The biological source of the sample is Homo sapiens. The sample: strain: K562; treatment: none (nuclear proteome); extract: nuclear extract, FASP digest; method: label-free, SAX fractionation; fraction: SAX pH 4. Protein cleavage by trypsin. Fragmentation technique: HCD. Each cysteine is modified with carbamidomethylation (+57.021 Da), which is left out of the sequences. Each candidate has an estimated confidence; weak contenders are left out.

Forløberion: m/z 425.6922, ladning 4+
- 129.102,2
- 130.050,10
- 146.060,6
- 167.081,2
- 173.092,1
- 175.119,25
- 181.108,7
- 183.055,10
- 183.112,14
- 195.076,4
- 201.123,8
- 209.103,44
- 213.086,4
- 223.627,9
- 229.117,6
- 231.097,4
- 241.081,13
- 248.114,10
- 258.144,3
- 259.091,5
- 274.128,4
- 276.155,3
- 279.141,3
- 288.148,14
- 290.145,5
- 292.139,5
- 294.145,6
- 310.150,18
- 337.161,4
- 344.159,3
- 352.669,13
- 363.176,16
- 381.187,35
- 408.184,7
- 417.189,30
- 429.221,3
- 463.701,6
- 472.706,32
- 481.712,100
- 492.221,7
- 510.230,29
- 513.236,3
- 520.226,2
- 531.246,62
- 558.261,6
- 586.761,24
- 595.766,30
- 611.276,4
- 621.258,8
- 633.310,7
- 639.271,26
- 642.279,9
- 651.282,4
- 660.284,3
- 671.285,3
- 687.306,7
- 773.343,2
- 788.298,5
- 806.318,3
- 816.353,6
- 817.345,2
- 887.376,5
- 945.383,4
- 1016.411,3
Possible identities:
1) HATAEEVEEEERDR [0.99]
Molecular formula: C67H106N22O30 | Monoisotopic mass: 1698.7445 Da | Cleavages seen: 12 of 13 | Source protein: Ribosome biogenesis protein BRX1 homolog (BRIX1, Q8TDN6) | Species: Homo sapiens | Neutral mass: 1698.740 Da | Order taken from the database: H1-A2
Matched peaks:
- 129.102,2 <?>
- 130.050,10 <?>
- 146.060,6 <?>
- 167.081,2 <?>
- 173.092,1 <internal AT>
- 175.119,25 <y1>
- 181.108,7 <a2>
- 183.055,10 <?>
- 183.112,14 <?>
- 195.076,4 <?>
- 201.123,8 <internal EV-28>
- 209.103,44 <b2>
- 213.086,4 <?>
- 223.627,9 <y3(2+)>
- 229.117,6 <internal EV>
- 231.097,4 <internal EE-28>
- 241.081,13 <internal EE-18>
- 248.114,10 <?>
- 258.144,3 <?>
- 259.091,5 <internal EE>
- 274.128,4 <?>
- 276.155,3 <?>
- 279.141,3 <y4-18(2+)>
- 288.148,14 <y4(2+)>
- 290.145,5 <y2>
- 292.139,5 <b3-18>
- 294.145,6 <?>
- 310.150,18 <b3>
- 337.161,4 <?>
- 344.159,3 <y5-17(2+)>
- 352.669,13 <y5(2+)>
- 363.176,16 <b4-18>
- 381.187,35 <b4>
- 408.184,7 <y6-18(2+)>
- 417.189,30 <y6(2+)>
- 429.221,3 <y3-17>
- 463.701,6 <?>
- 472.706,32 <y7-18(2+)>
- 481.712,100 <y7(2+)>
- 492.221,7 <b5-18>
- 510.230,29 <b5>
- 513.236,3 <?>
- 520.226,2 <?>
- 531.246,62 <y8(2+)>
- 558.261,6 <y4-17>
- 586.761,24 <y9-18(2+)>
- 595.766,30 <y9(2+)>
- 611.276,4 <a6>
- 621.258,8 <b6-18>
- 633.310,7 <?>
- 639.271,26 <b6>
- 642.279,9 <?>
- 651.282,4 <y10-18(2+)>
- 660.284,3 <y10(2+)>
- 671.285,3 <?>
- 687.306,7 <y5-17>
- 773.343,2 <?>
- 788.298,5 <?>
- 806.318,3 <?>
- 816.353,6 <y6-17>
- 817.345,2 <?>
- 887.376,5 <?>
- 945.383,4 <y7-17>
- 1016.411,3 <?>